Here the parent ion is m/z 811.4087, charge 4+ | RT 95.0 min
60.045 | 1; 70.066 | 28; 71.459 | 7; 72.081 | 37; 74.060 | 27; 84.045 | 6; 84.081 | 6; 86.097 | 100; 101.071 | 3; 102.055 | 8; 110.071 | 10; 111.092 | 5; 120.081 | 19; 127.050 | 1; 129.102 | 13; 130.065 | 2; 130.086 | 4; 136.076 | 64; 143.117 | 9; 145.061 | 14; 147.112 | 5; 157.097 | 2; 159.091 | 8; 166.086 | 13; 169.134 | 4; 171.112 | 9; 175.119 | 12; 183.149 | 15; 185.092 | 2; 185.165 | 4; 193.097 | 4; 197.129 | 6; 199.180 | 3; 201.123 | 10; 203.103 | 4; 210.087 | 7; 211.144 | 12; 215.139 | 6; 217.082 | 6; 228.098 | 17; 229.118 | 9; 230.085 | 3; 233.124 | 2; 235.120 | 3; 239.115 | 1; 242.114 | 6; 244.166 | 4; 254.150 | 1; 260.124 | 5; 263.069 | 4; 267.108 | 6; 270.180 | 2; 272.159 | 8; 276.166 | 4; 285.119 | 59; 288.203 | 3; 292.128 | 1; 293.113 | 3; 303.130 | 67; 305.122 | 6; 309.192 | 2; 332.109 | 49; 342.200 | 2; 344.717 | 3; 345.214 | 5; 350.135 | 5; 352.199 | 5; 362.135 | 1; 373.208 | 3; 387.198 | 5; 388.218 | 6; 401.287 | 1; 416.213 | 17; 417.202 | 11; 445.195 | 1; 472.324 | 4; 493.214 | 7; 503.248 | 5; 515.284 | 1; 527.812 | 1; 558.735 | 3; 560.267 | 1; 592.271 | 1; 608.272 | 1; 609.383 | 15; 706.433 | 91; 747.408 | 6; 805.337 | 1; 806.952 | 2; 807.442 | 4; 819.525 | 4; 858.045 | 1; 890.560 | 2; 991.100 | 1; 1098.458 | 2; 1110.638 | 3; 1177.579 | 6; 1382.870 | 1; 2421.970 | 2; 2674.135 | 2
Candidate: (carb)-TTGIVM(ox)DSGDGVTHTVPIYEGYALPHAILR
Assignment confidence: tentative, 40%
Lower-ranked matches: n/a
Measured neutral mass: 3241.606 Da
Peak assignments:
- 175.12: y1
- 288.20: y2
- 401.29: y3
- 472.32: y4
- 609.38: y5
- 706.43: y6
- 819.53: y7
- 890.56: y8
- 1110.64: y10
- 806.95: y14 2+
- 145.06: b1
- 303.13: b3
- 416.21: b4
- 515.28: b5
- 345.21: y6-NH3 2+
- 228.10: b2-H2O
- 285.12: b3-H2O
- 388.22: a4
- 129.10: int GV-CO
- 143.12: int GI-CO
- 157.10: int GV
- 169.13: int VP-CO
- 171.11: int GI
- 183.15: int PI-CO
- 197.13: int VP
- 201.12: int VT
- 211.14: int PI
- 235.12: int PH
- 239.12: int TH
- 254.15: int TGI-H2O
- 263.07: int M(ox)D
- 270.18: int GIV
- 272.16: int TGI
- 292.13: int GYA
- 293.11: int YE
- 350.14: int YEG
- 362.14: int VM(ox)D
- 503.25: int PIYE
- 60.05: S immonium
- 70.07: P immonium
- 72.08: V immonium
- 74.06: T immonium
- 84.05: E-H2O immonium
- 86.10: L/I immonium
- 102.06: E immonium
- 110.07: H immonium
- 136.08: Y immonium

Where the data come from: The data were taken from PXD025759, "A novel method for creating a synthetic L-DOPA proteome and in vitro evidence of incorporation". Material from Homo sapiens was analysed. Proof-of-concept study creating L-DOPA-containing peptides by enzymatic tyrosinase conversion of a whole-proteome digest, to support detection of L-DOPA misincorporation into proteins. A pooled digest of untreated SH-SY5Y neuroblastoma cells was analysed unconverted and after tyrosinase conversion at three enzyme-to-peptide ratios. Recorded for this sample: strain: SH-SY5Y; material: cell lysate tryptic digest (pooled, untreated cells); treatment: tyrosinase conversion; dose: tyrosinase:peptide 1:1. The protease used was trypsin. Instrument used: Q Exactive.